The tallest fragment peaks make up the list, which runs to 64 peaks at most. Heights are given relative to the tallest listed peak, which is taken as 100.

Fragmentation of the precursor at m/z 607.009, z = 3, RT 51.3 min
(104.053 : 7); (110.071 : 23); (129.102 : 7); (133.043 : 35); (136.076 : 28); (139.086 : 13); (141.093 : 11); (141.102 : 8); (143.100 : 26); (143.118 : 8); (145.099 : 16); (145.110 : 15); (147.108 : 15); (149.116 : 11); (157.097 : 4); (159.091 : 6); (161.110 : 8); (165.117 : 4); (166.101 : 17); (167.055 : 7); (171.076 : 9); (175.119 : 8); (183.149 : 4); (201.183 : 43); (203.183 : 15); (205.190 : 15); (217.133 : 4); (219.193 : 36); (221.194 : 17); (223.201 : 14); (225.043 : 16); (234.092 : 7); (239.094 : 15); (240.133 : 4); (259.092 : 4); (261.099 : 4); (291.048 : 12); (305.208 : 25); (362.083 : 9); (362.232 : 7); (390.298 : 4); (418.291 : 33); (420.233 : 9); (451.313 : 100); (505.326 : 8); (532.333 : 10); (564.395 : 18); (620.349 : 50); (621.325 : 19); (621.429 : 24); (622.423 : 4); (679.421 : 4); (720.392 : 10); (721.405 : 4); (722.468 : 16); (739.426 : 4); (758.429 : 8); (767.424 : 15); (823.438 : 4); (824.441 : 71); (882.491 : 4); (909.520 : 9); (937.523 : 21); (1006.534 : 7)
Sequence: [iTRAQ8plex]-LSDFGLC[Carbamidomethyl]TGLK[iTRAQ8plex]
Confidence: 0.99
Mods: an iTRAQ 8-plex tag on the N-terminus, carbamidomethylation on C7 and an iTRAQ 8-plex tag on K11; Elemental formula: C67[13C]14H135N19[15N]2O23S; Monoisotopic mass: 1818.0171 Da; Backbone bonds with an ion: 10 of 10; Source protein: non-specific serine/threonine protein kinase (A0A4D6K6S9); Position in protein: 174-184; Order taken from the database: none
Peak identities: immonium C(cam) at 133.043, intact tag at 305.208, a1+ at 390.298, b1+ at 418.291, y1+ at 451.313, b2+ at 505.326, y2+ at 564.395, b3+ at 620.349, y3+ at 621.429, y4+ at 722.468, a4+ at 739.426, b4+ at 767.424, b5+ at 824.441, y5+ at 882.491, b6+ at 937.523

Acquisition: Digested with trypsin. Which instrument? Q Exactive.